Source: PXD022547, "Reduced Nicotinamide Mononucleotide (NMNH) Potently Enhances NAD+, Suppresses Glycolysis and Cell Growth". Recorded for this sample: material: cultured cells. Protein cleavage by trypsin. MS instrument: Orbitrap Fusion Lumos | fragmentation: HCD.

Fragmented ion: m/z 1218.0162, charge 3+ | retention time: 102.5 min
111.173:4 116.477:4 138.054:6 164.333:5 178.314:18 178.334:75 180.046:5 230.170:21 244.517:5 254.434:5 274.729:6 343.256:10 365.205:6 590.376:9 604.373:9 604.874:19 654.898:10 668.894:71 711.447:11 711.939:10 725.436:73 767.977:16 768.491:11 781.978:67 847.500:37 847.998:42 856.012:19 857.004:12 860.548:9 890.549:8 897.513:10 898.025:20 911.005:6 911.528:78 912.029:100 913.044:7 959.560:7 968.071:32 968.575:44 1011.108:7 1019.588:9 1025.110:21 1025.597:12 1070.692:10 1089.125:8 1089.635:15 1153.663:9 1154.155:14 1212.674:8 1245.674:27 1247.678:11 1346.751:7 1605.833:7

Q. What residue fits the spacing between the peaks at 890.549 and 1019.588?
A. Measured gap 129.039 versus residue mass 129.043: a match to glutamate (E).

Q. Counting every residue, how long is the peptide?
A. It has 25 residues.

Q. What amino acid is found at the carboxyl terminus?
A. A, alanine.

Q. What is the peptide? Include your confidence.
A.
#1 [TMT6plex]-IC[Carbamidomethyl]K[TMT6plex]PLHELIMQLLEETPEEK[TMT6plex]QTTIA | 0.99

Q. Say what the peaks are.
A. intact tag = 230.170 | b(1) = 343.256 | b(6)++ = 604.373 | b(7)++ = 668.894 | b(8)++ = 725.436 | b(9)++ = 781.978 | b(10)++ = 847.500 | b(10)++ M+1 = 847.998 | b(3) = 860.548 | y(6) = 890.549 | b(11)++ = 911.528 | b(11)++ M+1 = 912.029 | b(12)-NH3++ = 959.560 | b(12)++ = 968.071 | b(12)++ M+1 = 968.575 | y(7) = 1019.588 | b(5) = 1070.692 | b(14)++ = 1089.125 | b(14)++ M+1 = 1089.635 | b(15)++ = 1153.663 | b(15)++ M+1 = 1154.155 | y(9) = 1245.674 | y(10) = 1346.751

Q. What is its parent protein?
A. Platelet-activating factor acetylhydrolase IB subunit alpha2 (PAFAH1B2, P68402), residues 205 to 229.

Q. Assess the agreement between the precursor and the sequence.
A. The mass error is +0.9 ppm, as the calculated m/z is 1218.0151.

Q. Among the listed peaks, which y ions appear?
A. y6, y7, y9 and y10.